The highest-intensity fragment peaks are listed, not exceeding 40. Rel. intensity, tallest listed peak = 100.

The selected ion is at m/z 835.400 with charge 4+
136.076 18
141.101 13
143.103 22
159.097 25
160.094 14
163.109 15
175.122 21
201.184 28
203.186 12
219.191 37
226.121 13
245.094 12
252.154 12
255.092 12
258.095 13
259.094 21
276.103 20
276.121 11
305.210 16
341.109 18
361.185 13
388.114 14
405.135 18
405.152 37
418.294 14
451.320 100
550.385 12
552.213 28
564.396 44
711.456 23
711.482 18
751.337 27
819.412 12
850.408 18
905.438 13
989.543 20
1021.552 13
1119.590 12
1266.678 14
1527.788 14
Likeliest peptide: (itraq8)-GSGEGVNSWIVHLEGGGWC(cam)SDVSSC(cam)LER 60%
Fragment ions: 751.337 [y6] | 175.122 [y1] | 850.408 [y7] | 305.210 [cleaved tag] | 1527.788 [b12]

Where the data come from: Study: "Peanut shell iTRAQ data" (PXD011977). This one is from Arachis hypogaea. Sample conditions: run type: fraction series; material: shell; extract: high-pH reversed-phase peptide fraction; itraq channels: mixed treatment conditions. Peptides were produced with trypsin as the protease. Instrument used: TripleTOF 5600.